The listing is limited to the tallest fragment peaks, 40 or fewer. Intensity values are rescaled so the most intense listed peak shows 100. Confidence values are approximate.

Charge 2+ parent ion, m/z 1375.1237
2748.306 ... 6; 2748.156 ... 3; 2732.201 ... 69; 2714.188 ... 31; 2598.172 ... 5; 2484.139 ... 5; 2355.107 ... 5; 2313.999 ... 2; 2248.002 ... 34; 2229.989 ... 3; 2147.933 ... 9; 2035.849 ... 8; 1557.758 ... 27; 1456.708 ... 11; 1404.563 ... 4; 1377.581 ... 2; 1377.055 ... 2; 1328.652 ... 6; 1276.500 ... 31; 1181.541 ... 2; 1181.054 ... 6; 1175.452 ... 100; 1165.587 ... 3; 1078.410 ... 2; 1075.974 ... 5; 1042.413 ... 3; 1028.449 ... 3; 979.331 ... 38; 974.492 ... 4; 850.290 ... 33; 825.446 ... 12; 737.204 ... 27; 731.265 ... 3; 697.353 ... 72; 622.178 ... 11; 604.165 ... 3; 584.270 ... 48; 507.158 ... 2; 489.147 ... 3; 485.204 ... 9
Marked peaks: y4 at 507.158, y5 +D at 622.178, y6 +D at 737.204, y7 +L at 850.290, y8 +E at 979.331, y9 +V at 1078.410, y10 +P at 1175.452, y11 +T at 1276.500, y12 +Q at 1404.563, y17 at 2035.849, y19 +VI at 2248.002, y20 2+ +L at 1181.054, y4-H2O at 489.147, y5-H2O at 604.165, y19-H2O at 2229.989, b7-NH3 at 825.446, b10-NH3 at 1165.587, b11-NH3 at 1328.652, b12-NH3 at 1456.708, b13-NH3 at 1557.758, b20-NH3 at 2355.107, b21-NH3 at 2484.139, b22-H2O at 2598.172
Proposed sequence: C(+57.02)DLLVIKPDQYQTPVELDDEEDD 99%
PTMs: carbamidomethylation on C1 | Elemental formula: C117H181N27O47S | Mass error: +0.2 ppm | Explained intensity: 58% | From protein: Universal stress protein E (uspE, P0AAC2)

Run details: The sample was taken from Escherichia coli. Recorded for this sample: run type: fraction series; extract: tryptic digest, SCX StageTip fractionation; fraction: SCX fraction 1. The digest was prepared with trypsin. MS/MS acquired on timsTOF Pro.